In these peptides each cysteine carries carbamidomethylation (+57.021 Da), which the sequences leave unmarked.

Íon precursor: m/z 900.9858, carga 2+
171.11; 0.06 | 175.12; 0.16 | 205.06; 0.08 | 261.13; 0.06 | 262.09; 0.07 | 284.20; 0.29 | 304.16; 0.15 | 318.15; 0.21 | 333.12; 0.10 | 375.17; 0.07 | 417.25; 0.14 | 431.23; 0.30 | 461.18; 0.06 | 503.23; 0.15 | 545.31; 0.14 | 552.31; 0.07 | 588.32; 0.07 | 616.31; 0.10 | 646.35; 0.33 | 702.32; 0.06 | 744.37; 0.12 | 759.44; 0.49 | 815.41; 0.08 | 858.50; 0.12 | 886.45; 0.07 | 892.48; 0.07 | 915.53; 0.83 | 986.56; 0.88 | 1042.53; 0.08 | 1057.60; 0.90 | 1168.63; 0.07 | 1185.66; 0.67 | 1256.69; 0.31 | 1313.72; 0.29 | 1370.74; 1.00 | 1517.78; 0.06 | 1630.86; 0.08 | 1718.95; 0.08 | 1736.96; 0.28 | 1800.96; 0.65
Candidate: IGIM[Oxidation]GGAQAAGVLTQIER (99%)
Elemental formula: C76H133N23O25S
Explained intensity: 90%
Bond coverage: 15 of 17
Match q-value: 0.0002
Observed mass: 1799.957 Da
Order taken from the database: I1-G2, G6-A7
Peak assignments: 171.11 is b2, 175.12 is y1, 205.06 is internal M[Oxidation]G, 261.13 is internal IM[Oxidation], 262.09 is internal M[Oxidation]GG, 284.20 is b3, 304.16 is y2, 318.15 is internal GIM[Oxidation], 333.12 is internal M[Oxidation]GGA, 375.17 is internal GIM[Oxidation]G, 417.25 is y3, 431.23 is b4, 545.31 is y4, 552.31 is b7-CH4SO, 588.32 is a7, 616.31 is b7, 646.35 is y5, 744.37 is b8, 759.44 is y6, 815.41 is b9, 858.50 is y7, 886.45 is b10, 892.48 is precursor-NH3 2+, 915.53 is y8, 986.56 is y9, 1042.53 is b12, 1057.60 is y10, 1168.63 is y11-NH3, 1185.66 is y11, 1313.72 is y13, 1370.74 is y14, 1517.78 is y15, 1630.86 is y16, 1800.96 is precursor

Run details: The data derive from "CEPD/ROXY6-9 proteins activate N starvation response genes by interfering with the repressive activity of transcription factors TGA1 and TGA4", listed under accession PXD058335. The analysed material came from Arabidopsis thaliana. Sample details: strain: Col-0; material: root; treatment: biotin 150 µM, 1 h; extract: streptavidin pull-down of biotinylated proteins. The protease here was trypsin. Instrument used: Q Exactive HF. The software merged each recognised isotope cluster into one peak at charge 1.